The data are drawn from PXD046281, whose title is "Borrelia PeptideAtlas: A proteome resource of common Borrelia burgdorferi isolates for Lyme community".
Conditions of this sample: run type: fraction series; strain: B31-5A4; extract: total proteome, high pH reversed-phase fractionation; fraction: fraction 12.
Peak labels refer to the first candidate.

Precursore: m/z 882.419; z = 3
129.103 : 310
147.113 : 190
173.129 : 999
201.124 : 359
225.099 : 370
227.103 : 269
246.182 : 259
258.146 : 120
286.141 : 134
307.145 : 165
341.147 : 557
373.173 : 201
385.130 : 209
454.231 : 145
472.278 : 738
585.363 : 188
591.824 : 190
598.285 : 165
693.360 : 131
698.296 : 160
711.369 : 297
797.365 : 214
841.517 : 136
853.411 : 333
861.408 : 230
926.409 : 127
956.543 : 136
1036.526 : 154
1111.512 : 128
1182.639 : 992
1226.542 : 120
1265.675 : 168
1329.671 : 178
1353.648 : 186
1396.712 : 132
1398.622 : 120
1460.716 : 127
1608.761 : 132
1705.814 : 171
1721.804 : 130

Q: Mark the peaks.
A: 147.113: y1, 246.182: y2, 472.278: y4, 585.363: y5, 841.517: y7, 956.543: y8, 1182.639: y10, 591.824: y10^2+, 1329.671: y11, 1460.716: y12, 853.411: y22^3+, 201.124: b2, 258.146: b3, 373.173: b4, 129.103: y1-H2O, 1265.675: y11-CH4SO, 1396.712: y12-CH4SO, 173.129: a2, 227.103: int PE, 286.141: int LGD, 598.285: int PEDQK, 711.369: int PEDQKL

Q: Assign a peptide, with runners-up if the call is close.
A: SLGDLNNDENLMM(ox)PEDQKLPEVK
Match probability: 90%
Close rivals: SLGDLNNDENLM(ox)MPEDQKLPEVK - 5%
The site of the modification is ambiguous.